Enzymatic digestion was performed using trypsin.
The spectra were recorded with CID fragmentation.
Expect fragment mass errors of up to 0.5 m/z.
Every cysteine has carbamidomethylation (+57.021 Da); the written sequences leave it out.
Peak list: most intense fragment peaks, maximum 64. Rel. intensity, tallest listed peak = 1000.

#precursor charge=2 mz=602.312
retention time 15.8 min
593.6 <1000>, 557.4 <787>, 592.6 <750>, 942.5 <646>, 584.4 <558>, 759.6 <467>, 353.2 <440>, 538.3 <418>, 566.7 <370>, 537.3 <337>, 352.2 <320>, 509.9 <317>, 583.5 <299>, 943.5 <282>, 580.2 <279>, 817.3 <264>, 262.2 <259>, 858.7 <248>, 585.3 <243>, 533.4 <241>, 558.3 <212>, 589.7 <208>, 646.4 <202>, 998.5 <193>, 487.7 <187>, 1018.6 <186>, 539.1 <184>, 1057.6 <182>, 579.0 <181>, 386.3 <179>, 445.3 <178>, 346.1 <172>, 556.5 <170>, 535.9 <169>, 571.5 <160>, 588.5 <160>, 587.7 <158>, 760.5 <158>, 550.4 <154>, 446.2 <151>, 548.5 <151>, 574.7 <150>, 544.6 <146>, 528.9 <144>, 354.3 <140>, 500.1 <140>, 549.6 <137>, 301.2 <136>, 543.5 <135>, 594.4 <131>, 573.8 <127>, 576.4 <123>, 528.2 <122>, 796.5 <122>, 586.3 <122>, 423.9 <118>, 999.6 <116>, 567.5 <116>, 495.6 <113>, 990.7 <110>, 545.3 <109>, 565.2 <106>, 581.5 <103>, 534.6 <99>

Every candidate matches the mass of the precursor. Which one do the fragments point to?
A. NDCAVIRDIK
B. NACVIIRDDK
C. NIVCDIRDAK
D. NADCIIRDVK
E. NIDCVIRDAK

It is B, NACVIIRDDK. Ion types: b and y; matched: 4 for A, 14 for B, 5 for C, 7 for D and 4 for E.

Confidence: 0.99
Annotated peaks: {"262.2": "y2", "533.4": "y4", "646.4": "y5", "759.6": "y6", "858.7": "y7", "1018.6": "y8", "509.9": "y8++", "545.3": "y9++", "346.1": "b3", "445.3": "b4", "942.5": "b8", "1057.6": "b9", "593.6": "prec-H2O++", "760.5": "y6 M+1", "943.5": "b8 M+1"}